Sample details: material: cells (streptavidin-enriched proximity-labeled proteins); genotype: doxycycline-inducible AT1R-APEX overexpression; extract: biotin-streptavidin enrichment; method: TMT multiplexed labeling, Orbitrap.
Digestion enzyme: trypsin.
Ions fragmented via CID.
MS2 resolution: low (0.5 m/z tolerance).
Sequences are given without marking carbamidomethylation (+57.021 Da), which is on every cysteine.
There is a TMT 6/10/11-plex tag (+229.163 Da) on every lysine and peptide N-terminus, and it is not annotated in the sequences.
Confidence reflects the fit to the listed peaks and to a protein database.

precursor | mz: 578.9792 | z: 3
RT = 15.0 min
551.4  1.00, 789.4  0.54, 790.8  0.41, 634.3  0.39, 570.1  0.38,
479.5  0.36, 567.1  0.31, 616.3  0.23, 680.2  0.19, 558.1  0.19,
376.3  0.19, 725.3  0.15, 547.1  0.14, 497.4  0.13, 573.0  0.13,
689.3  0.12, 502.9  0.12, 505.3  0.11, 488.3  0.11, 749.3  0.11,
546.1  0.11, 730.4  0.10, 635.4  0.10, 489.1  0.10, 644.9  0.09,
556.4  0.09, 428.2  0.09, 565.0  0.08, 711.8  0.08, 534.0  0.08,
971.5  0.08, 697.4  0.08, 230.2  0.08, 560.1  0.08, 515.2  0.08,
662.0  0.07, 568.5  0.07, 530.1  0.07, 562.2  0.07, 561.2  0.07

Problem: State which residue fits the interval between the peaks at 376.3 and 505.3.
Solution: The separation is 129.0, consistent with glutamate (E) at residue mass 129.0.

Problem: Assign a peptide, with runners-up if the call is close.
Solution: CRPVPFDEEK
Confidence: secure

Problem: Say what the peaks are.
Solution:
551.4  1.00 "b7++", 789.4  0.54 "none", 790.8  0.41 "none", 634.3  0.39 "y3", 570.1  0.38 "none",
479.5  0.36 "none", 567.1  0.31 "none", 616.3  0.23 "none", 680.2  0.19 "b9++", 558.1  0.19 "none",
376.3  0.19 "y1", 725.3  0.15 "b4-NH3", 547.1  0.14 "y7++", 497.4  0.13 "y6++", 573.0  0.13 "precursor-H2O+++",
689.3  0.12 "none", 502.9  0.12 "none", 505.3  0.11 "y2", 488.3  0.11 "y2-NH3 or y6-H2O++", 749.3  0.11 "y4",
546.1  0.11 "b2", 730.4  0.10 "none", 635.4  0.10 "y3 13C", 489.1  0.10 "none", 644.9  0.09 "none",
556.4  0.09 "none", 428.2  0.09 "none", 565.0  0.08 "none", 711.8  0.08 "none", 534.0  0.08 "none",
971.5  0.08 "none", 697.4  0.08 "none", 230.2  0.08 "none", 560.1  0.08 "none", 515.2  0.08 "none",
662.0  0.07 "none", 568.5  0.07 "none", 530.1  0.07 "none", 562.2  0.07 "none", 561.2  0.07 "none"